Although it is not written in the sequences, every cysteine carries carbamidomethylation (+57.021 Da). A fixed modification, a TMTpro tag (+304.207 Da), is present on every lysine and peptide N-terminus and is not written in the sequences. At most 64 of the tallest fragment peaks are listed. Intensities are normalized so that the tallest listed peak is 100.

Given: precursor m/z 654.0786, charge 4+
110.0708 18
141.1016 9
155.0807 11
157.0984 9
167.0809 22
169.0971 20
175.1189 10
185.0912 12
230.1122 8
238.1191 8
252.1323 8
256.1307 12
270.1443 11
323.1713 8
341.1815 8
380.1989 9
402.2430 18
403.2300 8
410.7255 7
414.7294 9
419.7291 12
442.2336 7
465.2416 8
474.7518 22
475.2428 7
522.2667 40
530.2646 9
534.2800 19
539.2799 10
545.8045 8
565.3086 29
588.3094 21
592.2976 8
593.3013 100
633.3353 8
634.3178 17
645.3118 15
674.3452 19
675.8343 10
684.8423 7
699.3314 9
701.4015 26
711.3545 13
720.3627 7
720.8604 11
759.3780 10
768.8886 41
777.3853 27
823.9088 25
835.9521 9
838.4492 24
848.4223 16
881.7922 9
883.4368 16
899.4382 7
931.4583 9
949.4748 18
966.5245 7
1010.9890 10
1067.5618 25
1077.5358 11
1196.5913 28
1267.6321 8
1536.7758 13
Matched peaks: y1 +R 175.1189, y3 +QV 402.2430, y5 +AD 588.3094, y6 +I 701.4015, y7 +H 838.4492, y7 2+ 419.7291, y8 +Q 966.5245, y9 +T 1067.5618, y9 2+ 534.2800, y10 +E 1196.5913, y11 +A 1267.6321, y11 2+ 634.3178, y12 2+ +T 684.8423, y13 2+ +A 720.3627, y14 +P 1536.7758, y14 2+ 768.8886, y16 2+ +TQ 883.4368, y19 2+ +PSA 1010.9890, y19 3+ 674.3452, b1 +C 465.2416, b2 +G 522.2667, b3 +A 593.3013, b5 +PS 777.3853, b6 +A 848.4223, b7 +T 949.4748, b8 +Q 1077.5358, y7-H2O 2+ 410.7255, y8-H2O 2+ 474.7518, y8-NH3 2+ 475.2428, y12-H2O 2+ 675.8343, y13-H2O 2+ 711.3545, y15-H2O 2+ 823.9088, b5-H2O 759.3780, b7-H2O 931.4583, a3 565.3086, internal AP-CO 141.1016, internal PS-CO 157.0984, internal PS-H2O 167.0809, internal AP 169.0971, internal PS 185.0912, internal TQ 230.1122, internal PAT-H2O 252.1323, internal PAT 270.1443, internal PATA 341.1815, immonium H 110.0708, y13 2+ M+1 720.8604
Candidate: CGAPSATQPATAETQHIADQVR
Chance of being right: 0.99
Elemental formula: C102[13C]7H178N32[15N]2O38S | Error: -3.2 ppm | Explained intensity: 83% | Backbone bonds with an ion: 18 of 21 | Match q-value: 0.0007 | Protein's organism: Homo sapiens | Neutral mass: 2612.285 Da | Cleavage: one end was not made by the enzyme

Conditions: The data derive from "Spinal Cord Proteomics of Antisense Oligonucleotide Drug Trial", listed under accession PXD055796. Source species: Homo sapiens. Sample conditions: run type: fraction series; material: spinal cord tissue; extract: high-pH reversed-phase peptide fraction; fraction: 49. Proteolysis: trypsin. Precursors were fragmented using HCD; instrument: Orbitrap Astral.